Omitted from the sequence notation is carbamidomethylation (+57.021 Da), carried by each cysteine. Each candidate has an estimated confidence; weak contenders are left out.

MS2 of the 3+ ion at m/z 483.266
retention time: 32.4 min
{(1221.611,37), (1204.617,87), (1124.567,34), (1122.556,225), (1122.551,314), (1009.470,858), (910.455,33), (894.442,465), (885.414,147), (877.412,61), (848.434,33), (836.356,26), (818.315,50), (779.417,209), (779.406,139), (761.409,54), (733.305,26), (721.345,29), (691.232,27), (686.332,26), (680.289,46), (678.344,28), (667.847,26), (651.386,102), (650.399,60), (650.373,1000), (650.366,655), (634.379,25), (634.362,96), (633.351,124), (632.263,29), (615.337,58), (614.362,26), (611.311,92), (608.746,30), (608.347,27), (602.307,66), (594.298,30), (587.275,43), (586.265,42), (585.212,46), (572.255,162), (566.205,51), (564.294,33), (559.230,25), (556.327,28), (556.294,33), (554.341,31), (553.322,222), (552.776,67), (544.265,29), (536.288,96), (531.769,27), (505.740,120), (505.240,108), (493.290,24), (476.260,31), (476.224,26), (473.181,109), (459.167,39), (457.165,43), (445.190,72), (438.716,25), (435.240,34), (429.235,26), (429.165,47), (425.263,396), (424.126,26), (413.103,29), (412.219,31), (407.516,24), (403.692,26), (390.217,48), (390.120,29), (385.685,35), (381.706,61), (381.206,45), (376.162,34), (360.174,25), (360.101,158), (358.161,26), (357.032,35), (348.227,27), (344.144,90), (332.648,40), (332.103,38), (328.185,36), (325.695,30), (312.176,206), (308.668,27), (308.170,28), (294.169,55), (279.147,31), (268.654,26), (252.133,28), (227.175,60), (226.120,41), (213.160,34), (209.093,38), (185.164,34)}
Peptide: ILVIDDEPQIHR (secure)
Mods: none
Chemical formula: C64H106N18O20
Calculated mass: 1446.7831 Da
Matched intensity: 58%
Backbone bonds with an ion: 10 of 11
Protein: Two-component response regulator kdpE (kdpE, A0A0H3C8M3)
Protein positions: 8-19
Precursor neutral mass: 1446.776 Da
Explained peaks: 185.164 internal-LV-CO, 213.160 internal-LV, 226.120 internal-PQ, 227.175 b2+, 268.654 y4-NH3++, 294.169 y2-H2O+, 312.176 y2+, 325.695 y5++, 328.185 internal-VID, 344.144 internal-IDD, 360.101 internal-DDE, 381.206 y6-H2O++, 390.217 y6++, 425.263 y3+, 438.716 y7-H2O++, 476.260 internal-PQIH, 505.240 y8++, 505.740 y8++ isotope, 536.288 y4-NH3+, 552.776 y9-H2O++, 553.322 y4+, 602.307 y10-H2O++, 611.311 y10++, 633.351 y5-NH3+, 650.373 y5+, 667.847 y11++, 761.409 y6-H2O+, 779.417 y6+, 877.412 y7-NH3+, 894.442 y7+, 1009.470 y8+, 1122.556 y9+, 1221.611 y10+

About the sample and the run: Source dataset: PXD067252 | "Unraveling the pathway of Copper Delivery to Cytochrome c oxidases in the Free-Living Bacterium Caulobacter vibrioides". Taxonomy: Caulobacter vibrioides NA1000. Recorded for this sample: strain: NA1000; material: whole cells. Protease: trypsin. Instrument of acquisition: timsTOF Pro.